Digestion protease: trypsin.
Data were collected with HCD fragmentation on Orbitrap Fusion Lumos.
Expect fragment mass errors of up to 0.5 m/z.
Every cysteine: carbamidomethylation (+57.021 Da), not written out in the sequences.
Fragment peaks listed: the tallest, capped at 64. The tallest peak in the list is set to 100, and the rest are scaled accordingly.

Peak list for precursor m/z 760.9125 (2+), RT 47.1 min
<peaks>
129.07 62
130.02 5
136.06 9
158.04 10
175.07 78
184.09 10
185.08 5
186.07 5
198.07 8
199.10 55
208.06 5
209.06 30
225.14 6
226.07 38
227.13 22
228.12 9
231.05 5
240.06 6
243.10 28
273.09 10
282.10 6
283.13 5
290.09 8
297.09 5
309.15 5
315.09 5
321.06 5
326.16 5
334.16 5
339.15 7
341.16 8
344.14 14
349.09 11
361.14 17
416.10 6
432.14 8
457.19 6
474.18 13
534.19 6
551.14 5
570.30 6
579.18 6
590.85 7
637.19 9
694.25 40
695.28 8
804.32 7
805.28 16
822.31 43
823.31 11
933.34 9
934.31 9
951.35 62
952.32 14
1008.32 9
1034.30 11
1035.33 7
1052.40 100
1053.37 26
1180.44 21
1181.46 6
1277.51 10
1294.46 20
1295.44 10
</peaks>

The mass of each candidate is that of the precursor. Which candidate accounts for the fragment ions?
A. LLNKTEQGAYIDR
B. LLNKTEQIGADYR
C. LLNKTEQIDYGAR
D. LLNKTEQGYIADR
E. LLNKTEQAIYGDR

D, namely LLNKTEQGYIADR. Ion matches (b and y): 13 for A, 11 for B, 11 for C, 15 for D and 12 for E.

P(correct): 99%
Annotation: 136.06 imm(Y), 158.04 y1-NH3, 175.07 y1, 199.10 a2, 209.06 b2-H2O, 227.13 b2, 273.09 y2-NH3, 290.09 y2, 341.16 b3, 344.14 y3-NH3, 361.14 y3, 457.19 y4-NH3, 474.18 y4, 570.30 b5, 590.85 y10^2, 637.19 y5, 694.25 y6, 695.28 y6 isotope, 804.32 y7-H2O, 805.28 y7-NH3, 822.31 y7, 823.31 y7 isotope, 933.34 y8-H2O, 951.35 y8, 952.32 y8 isotope, 1034.30 y9-H2O, 1052.40 y9, 1053.37 y9 isotope, 1180.44 y10, 1181.46 y10 isotope, 1277.51 y11-NH3, 1294.46 y11, 1295.44 y11 isotope